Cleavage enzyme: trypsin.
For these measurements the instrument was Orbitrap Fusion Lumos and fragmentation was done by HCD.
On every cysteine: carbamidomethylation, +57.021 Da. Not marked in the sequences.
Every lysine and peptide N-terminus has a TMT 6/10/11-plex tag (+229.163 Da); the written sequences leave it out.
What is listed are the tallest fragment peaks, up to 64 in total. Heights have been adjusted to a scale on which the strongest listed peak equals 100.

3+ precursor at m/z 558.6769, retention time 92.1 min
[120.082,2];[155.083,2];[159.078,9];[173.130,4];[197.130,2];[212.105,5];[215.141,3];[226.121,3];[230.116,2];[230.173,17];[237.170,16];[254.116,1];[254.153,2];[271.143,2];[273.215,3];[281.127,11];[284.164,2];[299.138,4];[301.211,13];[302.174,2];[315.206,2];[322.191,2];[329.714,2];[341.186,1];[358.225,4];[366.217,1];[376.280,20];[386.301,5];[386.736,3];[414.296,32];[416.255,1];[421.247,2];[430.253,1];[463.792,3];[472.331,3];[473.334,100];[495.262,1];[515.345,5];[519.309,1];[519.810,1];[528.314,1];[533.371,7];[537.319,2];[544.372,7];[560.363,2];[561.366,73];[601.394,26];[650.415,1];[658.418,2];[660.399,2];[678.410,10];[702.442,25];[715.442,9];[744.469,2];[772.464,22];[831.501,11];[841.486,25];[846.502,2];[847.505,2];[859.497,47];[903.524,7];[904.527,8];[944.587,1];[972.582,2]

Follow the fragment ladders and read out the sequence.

Given a precursor m/z of 558.6769 and a charge of 3+, the neutral mass equals 1673.009 Da.

The y ions, taken from the C-terminus, build up from water plus a proton (19.018):
y1 376.280: +357.262 = K(+229.16)
y2 473.334: +97.054 = P
y3 544.372: +71.038 = A
y4 601.394: +57.022 = G
y5 702.442: +101.048 = T
MH+ exceeds the last y ion by 971.57, corresponding to a gap (residues unknown)

b series, N-terminal residue first, counted from a proton (1.007):
b1 301.211: +300.204 = A with the terminal +229.16
b2 414.296: +113.085 = L/I
b3 561.366: +147.070 = F
b4 658.418: +97.052 = P
b5 715.442: +57.024 = G
b6 772.464: +57.022 = G
b7 859.497: +87.033 = S
b8 972.582: +113.085 = L/I

AIFPGGSITGAPK, calculated mass 1672.992 Da, is the peptide that was matched. The mass differences alone cannot distinguish L from I.

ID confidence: 99%
Matched peaks: 120.082: immonium F | 155.083: internal PG | 159.078: internal TG | 197.130: internal IT-H2O | 212.105: internal PGG | 215.141: internal IT | 226.121: internal GAP | 230.116: internal TGA | 230.173: whole tag | 237.170: y(2)++ | 273.215: a(1) | 284.164: internal SIT-H2O | 299.138: internal PGGS | 301.211: b(1) | 302.174: internal SIT | 376.280: y(1) | 386.301: a(2) | 414.296: b(2) | 473.334: y(2) | 533.371: a(3) | 544.372: y(3) | 561.366: b(3) | 601.394: y(4) | 658.418: b(4) | 678.410: y(12)-H2O++ | 702.442: y(5) | 715.442: b(5) | 744.469: a(6) | 772.464: b(6) | 831.501: a(7) | 841.486: b(7)-H2O | 859.497: b(7) | 944.587: a(8) | 972.582: b(8)